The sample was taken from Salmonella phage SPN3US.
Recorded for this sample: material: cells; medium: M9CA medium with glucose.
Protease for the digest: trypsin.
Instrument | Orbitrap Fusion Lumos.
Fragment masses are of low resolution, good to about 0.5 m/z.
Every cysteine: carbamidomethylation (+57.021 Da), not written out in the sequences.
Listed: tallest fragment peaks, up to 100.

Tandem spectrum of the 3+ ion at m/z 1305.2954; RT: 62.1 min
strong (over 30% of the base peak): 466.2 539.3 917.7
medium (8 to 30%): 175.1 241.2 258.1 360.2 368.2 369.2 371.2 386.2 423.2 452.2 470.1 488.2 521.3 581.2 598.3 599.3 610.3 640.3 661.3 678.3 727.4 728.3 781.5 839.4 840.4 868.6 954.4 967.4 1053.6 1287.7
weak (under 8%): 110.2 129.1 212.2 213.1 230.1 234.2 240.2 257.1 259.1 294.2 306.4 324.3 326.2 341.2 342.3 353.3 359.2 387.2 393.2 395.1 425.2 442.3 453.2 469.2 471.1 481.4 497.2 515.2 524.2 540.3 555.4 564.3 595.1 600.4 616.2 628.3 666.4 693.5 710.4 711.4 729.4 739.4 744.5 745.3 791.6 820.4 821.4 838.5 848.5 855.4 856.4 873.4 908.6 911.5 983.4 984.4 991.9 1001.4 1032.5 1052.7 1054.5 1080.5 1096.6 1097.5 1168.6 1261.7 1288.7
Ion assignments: y2 +SK = 234.2; y3 +H = 371.2; y4 +A = 442.3; y5 +P = 539.3; y6 +T = 640.3; y8 +AQ = 839.4; y9 +D = 954.4; y10 +V = 1053.6; y11 +D = 1168.6; y16^2 = 820.4; y18^2 +PP = 917.7; b2 +QE = 258.1; b3 +Q = 386.2; b5 +TE = 616.2; b6 +E = 745.3; b7 +Q = 873.4; b8 +Q = 1001.4; y1-H2O = 129.1; y4-NH3 = 425.2; y5-H2O = 521.3; b2-NH3 = 241.2; b3-H2O = 368.2; b3-NH3 = 369.2; b4-NH3 = 470.1; b5-H2O = 598.3; b7-H2O = 855.4; b8-H2O = 983.4; b8-NH3 = 984.4; a2 = 230.1; immonium H = 110.2; b3+i = 387.2; b4-NH3+i = 471.1; y5+i = 540.3; y8+i = 840.4; y10+i = 1054.5
Proposed peptide: QEQTEEQQIVEEQRPVEPPVETAADVDAQTPAHSK
ID confidence: confident, 99%
PTMs: none | Bond coverage: 17 of 34 | Order not shown by the fragments: Q1-E2, T4-E5, I9-E17, V20-A24, A28-Q29, S34-K35